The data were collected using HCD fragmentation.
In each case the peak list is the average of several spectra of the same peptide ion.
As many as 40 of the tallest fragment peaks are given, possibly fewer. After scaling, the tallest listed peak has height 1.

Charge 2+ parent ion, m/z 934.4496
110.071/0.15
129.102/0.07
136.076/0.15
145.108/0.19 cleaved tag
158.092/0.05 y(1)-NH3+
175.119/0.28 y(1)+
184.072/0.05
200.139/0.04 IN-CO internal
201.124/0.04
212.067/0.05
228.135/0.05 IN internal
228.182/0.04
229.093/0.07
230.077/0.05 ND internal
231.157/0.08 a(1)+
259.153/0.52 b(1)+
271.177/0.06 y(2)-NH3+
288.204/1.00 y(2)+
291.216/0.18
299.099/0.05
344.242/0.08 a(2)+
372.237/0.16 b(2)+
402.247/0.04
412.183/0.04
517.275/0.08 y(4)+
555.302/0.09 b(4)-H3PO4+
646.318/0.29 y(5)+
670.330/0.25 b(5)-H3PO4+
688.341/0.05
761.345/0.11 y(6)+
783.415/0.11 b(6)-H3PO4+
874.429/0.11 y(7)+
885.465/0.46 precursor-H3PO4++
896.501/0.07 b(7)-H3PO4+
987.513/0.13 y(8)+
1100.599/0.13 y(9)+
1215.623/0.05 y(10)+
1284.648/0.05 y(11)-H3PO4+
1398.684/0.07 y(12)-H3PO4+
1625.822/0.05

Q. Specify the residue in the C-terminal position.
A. R = arginine.

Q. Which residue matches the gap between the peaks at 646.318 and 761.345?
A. Spacing 115.027 -> aspartate (D), residue mass 115.027.

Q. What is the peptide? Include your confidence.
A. [+144.1021]-NINS[+79.9663]DIIIDENDIR, 99%

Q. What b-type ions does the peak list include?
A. b1 and b2.

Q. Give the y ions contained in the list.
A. y1, y2, y4, y5, y6, y7, y8, y9 and y10.

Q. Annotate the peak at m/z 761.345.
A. That's y(6)+ at m/z 761.345, in other words the last 6 residues (DENDIR), charge 1+.